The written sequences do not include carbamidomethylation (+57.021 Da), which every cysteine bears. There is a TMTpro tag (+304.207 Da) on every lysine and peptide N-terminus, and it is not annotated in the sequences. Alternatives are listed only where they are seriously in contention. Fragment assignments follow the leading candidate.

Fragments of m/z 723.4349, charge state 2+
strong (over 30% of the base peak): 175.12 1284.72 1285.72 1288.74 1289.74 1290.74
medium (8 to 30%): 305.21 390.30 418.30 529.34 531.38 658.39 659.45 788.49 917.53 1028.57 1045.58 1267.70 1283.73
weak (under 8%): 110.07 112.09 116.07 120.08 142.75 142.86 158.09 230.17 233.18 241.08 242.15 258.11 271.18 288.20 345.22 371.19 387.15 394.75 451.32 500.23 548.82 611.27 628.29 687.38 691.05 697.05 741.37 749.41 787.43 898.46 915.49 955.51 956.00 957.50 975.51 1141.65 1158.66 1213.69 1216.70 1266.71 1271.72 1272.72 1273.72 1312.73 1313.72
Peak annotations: 175.12: y1, 418.30: b1, 1028.57: y8, 529.34: y4, 658.39: y5, 531.38: b2, 1045.58: b6, 917.53: b5, 305.21: whole tag, 788.49: b4, 390.30: a1, 915.49: y7, 271.18: y2-NH3, 158.09: y1-NH3, 288.20: y2, 387.15: QEE internal, 787.43: y6, 112.09: Imm-R-NH3, 1158.66: b7, 500.23: IQEE internal, 898.46: y7-NH3, 371.19: IQE internal
Best match: LIQEEQILR [99%]
Mods: only the fixed ones; Molecular formula: C58[13C]7H113N15[15N]2O19; Calculated mass: 1444.8574 Da; Intensity explained: 33%; Backbone bonds with an ion: 8 of 8; Observed mass: 1444.855 Da; Residues the ladder does not order: none

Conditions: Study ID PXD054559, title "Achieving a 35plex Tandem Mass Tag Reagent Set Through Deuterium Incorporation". Sample from Homo sapiens. The sample: material: cells. The protein sample was treated with trypsin for digestion. Note that fragmentation was by HCD.